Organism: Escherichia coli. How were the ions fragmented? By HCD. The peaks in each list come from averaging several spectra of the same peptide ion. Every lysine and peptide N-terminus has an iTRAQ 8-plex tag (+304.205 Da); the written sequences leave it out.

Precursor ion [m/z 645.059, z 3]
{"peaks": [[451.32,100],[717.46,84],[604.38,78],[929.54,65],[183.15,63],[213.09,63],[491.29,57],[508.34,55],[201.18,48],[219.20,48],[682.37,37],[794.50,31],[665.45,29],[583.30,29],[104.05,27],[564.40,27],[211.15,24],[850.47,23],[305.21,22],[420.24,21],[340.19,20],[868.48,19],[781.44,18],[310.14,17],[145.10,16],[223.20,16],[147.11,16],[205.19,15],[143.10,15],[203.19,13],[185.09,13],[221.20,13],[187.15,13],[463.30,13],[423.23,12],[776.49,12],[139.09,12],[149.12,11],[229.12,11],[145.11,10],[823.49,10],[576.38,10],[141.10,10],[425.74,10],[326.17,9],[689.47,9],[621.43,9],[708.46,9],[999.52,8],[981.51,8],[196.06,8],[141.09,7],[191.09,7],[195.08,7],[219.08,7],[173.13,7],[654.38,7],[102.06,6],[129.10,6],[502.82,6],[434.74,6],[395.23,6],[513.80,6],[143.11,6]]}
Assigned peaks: 451.32 [y1 +K]; 564.40 [y2 +L]; 665.45 [y3 +T]; 794.50 [y4 +E]; 502.82 [y6++ +PI]; 491.29 [b1 +W]; 604.38 [b2 +L]; 717.46 [b3 +L]; 929.54 [b5 +PD]; 776.49 [y4-H2O]; 463.30 [a1]; 576.38 [a2]; 689.47 [a3]; 310.14 [internal PDP]; 326.17 [internal LPD]; 340.19 [internal PIE]; 423.23 [internal LPDP]; 102.06 [immonium E]; 305.21 [intact tag]
Potential peptides:
1) WLLPDPIETLK (99%)
Chemical formula: C78[13C]14H149N19[15N]2O23; Organism: Escherichia coli; Stretches of unproven order: P4-D5, P6-I7